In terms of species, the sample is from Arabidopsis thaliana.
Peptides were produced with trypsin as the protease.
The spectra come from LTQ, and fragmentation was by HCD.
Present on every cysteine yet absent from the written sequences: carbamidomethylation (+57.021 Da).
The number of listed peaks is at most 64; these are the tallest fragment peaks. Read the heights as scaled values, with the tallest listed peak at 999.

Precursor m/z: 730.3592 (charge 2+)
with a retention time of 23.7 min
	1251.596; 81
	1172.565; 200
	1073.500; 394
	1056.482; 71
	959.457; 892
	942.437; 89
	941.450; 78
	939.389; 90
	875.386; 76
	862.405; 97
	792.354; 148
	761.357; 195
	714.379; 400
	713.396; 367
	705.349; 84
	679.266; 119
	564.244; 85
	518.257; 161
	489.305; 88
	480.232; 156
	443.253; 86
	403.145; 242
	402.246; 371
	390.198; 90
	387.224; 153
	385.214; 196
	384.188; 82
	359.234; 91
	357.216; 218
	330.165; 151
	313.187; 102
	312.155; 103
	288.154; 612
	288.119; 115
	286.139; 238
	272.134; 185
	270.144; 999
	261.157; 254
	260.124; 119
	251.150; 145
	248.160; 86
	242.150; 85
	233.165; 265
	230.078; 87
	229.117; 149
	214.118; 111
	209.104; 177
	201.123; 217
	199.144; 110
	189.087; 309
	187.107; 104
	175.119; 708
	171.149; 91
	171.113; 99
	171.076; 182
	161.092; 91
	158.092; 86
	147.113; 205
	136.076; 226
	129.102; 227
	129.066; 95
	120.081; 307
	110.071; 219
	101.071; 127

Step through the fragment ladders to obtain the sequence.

The uncharged mass of the precursor at m/z 730.3592 (2+) is 1458.704 Da.

y-ion series, C-terminus onward, starting at 19.018 (water plus a proton):
y1 147.113: +128.095 = K
y2 261.157: +114.044 = N
y3 390.198: +129.041 = E
y4 518.257: +128.059 = Q
y6 761.357: +243.100 = a gap, perhaps D + Q, or E + N, or G + W
y7 862.405: +101.048 = T
y8 959.457: +97.052 = P
y9 1073.500: +114.043 = N
y10 1172.565: +99.065 = V
From the final y ion to the whole peptide (MH+): 287.15 = a gap, perhaps M + R, or T + W

b ions in order from the N-terminus, measured from a proton (1.007):
b2 189.087: +188.080 = a gap, perhaps G + M, or S + T
b3 288.154: +99.067 = V
b4 387.224: +99.070 = V

That gives <gap 188.080>VVNPT<gap 243.100>QENK; these steps do not settle the rest.

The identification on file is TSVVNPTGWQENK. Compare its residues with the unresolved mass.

Gap 188.080 -> TS (188.080)
Gap 243.100 -> GW (243.101)
The whole peptide comes to 1458.710 Da, against 1458.704 measured.

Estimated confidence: 99%
Peaks accounted for:
- 270.144: b3-H2O
- 959.457: y8
- 288.154: b3
- 1073.500: y9
- 189.087: b2
- 261.157: y2
- 129.102: y1-H2O
- 147.113: y1
- 1172.565: y10
- 761.357: y6
- 171.076: b2-H2O
- 518.257: y4
- 480.232: y8(2+)
- 387.224: b4
- 101.071: imm(Q)
- 214.118: VN internal
- 199.144: VV internal
- 187.107: SV internal
- 313.187: VVN internal
- 862.405: y7
- 161.092: a2
- 171.149: VV-CO internal
- 390.198: y3
- 942.437: y8-NH3
- 941.450: y8-H2O
- 1056.482: y9-NH3